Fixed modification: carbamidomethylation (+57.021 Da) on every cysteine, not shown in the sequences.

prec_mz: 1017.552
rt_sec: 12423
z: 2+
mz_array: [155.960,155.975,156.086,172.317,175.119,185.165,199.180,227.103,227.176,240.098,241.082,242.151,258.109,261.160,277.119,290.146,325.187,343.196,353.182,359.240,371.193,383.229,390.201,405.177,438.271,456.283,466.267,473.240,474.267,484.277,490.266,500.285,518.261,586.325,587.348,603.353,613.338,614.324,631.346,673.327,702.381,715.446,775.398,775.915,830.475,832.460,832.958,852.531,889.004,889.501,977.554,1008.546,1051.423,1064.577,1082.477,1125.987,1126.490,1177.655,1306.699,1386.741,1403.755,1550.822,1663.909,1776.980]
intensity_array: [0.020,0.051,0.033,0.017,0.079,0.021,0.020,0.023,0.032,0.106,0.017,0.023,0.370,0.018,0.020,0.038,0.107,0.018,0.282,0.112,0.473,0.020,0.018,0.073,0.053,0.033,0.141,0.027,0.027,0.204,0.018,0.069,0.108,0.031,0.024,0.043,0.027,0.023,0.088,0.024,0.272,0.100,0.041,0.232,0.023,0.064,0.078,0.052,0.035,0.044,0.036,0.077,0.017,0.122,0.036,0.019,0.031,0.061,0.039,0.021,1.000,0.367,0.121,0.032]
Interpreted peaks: y1 (175.119); y3 (359.240); y4 (474.267); y5 (587.348); y6 (715.446); y7 (830.475); y9 (1064.577); y10 (1177.655); y11 (1306.699); y12 (1403.755); y12^2+ (702.381); y13 (1550.822); y13^2+ (775.915); y14 (1663.909); y14^2+ (832.460); y15 (1776.980); y15^2+ (889.004); b2 (258.109); b3 (371.193); b4 (484.277); b5 (631.346); b2-18 (240.098); b2-17 (241.082); b3-18 (353.182); b4-18 (466.267); b5-18 (613.338); b5-17 (614.324); a3 (343.196); a4 (456.283); a5 (603.353); prec-18^2+ (1008.546); int. II-28 (199.180); int. PE (227.103); int. II (227.176); int. QI (242.151); int. IF (261.160); y14^2+ iso1 (832.958); y15^2+ iso1 (889.501)
Interpretation: EQIIFPEISFDKIDAIR (confident, 99%)
Mods: none
Elemental formula: C94H148N22O28
Intensity explained: 83%
Cleavages seen: 13 of 16
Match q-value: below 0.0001
Stretches of unproven order: E1-Q2, S9-F10, A15-I16

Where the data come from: Sample conditions: organism: Synechococcus; treatment: cyanophage infection. Protein cleavage by trypsin. Mass spectrometer Q Exactive, fragmentation HCD.